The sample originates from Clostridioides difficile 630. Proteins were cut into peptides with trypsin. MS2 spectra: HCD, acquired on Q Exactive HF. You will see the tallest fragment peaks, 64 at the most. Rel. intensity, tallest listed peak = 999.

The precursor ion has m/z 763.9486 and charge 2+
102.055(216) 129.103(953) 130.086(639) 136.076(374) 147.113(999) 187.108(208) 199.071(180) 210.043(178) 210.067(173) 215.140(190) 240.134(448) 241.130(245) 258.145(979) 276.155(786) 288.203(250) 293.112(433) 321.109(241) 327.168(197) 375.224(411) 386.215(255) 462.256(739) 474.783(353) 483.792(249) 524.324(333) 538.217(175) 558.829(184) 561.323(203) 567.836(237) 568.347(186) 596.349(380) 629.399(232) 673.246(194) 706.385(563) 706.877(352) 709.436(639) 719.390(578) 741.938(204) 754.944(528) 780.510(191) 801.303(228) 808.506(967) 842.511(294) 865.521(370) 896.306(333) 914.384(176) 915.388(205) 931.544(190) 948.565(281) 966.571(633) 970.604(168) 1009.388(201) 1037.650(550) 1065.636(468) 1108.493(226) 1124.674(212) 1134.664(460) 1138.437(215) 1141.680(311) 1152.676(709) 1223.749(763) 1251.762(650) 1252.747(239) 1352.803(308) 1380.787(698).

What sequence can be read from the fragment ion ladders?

The 2+ precursor ion, m/z 763.9486, has neutral mass 1525.883 Da.

y series read C-terminus first; origin at water plus a proton (19.018):
y1 147.113: +128.095 = K
y2 276.155: +129.042 = E
y3 375.224: +99.069 = V
y4 462.256: +87.032 = S
y5 561.323: +99.067 = V
y7 719.390: +158.067 = possibly A + S, or G + T
y9 931.544: +212.154 = possibly L/I + V
y11 1141.680: +210.136 = possibly L/I + P
Remaining mass between the last y ion and MH+: 385.21 = a gap that this step does not resolve

We read the b series from the N-terminus, starting from a proton (1.007):
b? 386.215: +385.208 = a gap that this step does not resolve
b? 596.349: +210.134 = possibly L/I + P
b? 709.436: +113.087 = L/I
b? 808.506: +99.070 = V
b? 865.521: +57.015 = G
b? 966.571: +101.050 = T
b? 1065.636: +99.065 = V
b? 1152.676: +87.040 = S
b? 1380.787: +228.111 = possibly D + L/I, or E + V, or M + P
The whole peptide (MH+ - H2O) lies 128.09 above the last b ion, matching K

Putting the steps together: [385.208][210.134]LVGTVSVEK. This is not a full sequence. L stands for leucine or isoleucine, which have the same mass.

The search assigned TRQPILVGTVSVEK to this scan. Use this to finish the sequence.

TRQ weighs 385.207, for the gap of 385.208.
PI weighs 210.137, for the gap of 210.134.
Total: 1525.883 Da calculated, 1525.883 Da from the precursor.

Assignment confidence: 99%
Peak assignments:
102.055: E immonium
129.103: y1-H2O
130.086: y1-NH3
147.113: y1
187.108: internal-VS
241.130: b2-NH3
258.145: y2-H2O
276.155: y2
375.224: y3
386.215: b3
462.256: y4
474.783: b9-H2O++
483.792: b9++
524.324: b10-H2O++
561.323: y5
567.836: b11-H2O++
596.349: b5
709.436: b6
719.390: y7
754.944: p-H2O++
780.510: a7
808.506: b7
865.521: b8
931.544: y9
948.565: b9-H2O
966.571: b9
1037.650: a10
1065.636: b10
1124.674: a11
1134.664: b11-H2O
1141.680: y11
1152.676: b11
1380.787: b13